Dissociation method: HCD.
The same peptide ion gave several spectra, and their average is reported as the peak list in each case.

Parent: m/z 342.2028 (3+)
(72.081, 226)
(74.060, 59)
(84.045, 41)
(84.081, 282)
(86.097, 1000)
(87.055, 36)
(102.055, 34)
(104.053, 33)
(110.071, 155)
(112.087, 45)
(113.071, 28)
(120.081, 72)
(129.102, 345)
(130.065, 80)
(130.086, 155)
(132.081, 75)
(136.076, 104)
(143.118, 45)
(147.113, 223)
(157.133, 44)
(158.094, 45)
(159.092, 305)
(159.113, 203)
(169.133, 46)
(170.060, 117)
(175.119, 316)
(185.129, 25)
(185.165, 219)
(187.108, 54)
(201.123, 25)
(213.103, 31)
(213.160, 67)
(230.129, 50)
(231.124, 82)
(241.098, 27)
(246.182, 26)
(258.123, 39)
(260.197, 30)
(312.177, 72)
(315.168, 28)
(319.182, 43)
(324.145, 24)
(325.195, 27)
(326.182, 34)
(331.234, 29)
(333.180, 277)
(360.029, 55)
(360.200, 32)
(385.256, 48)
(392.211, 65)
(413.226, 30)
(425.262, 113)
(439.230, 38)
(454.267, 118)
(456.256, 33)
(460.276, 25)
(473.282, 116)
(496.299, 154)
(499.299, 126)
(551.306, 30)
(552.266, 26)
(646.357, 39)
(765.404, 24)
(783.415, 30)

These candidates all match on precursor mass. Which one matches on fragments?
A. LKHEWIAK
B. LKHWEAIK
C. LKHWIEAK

Answer: B, LKHWEAIK. Series b and y, matched ions: 7 for A, 10 for B and 7 for C.

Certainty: almost certain, 99%
Labelled peaks:
mz,ion
147.113,y1
74.060,y1++
260.197,y2
331.234,y3
460.276,y4
646.357,y5
783.415,y6
392.211,y6++
456.256,y7++
765.404,b6
129.102,y1-H2O
130.086,y1-NH3
315.168,y5-NH3++
84.045,Imm-E-H2O
84.081,Imm-K-NH3
86.097,Imm-L/I
102.055,Imm-E
110.071,Imm-H
159.092,Imm-W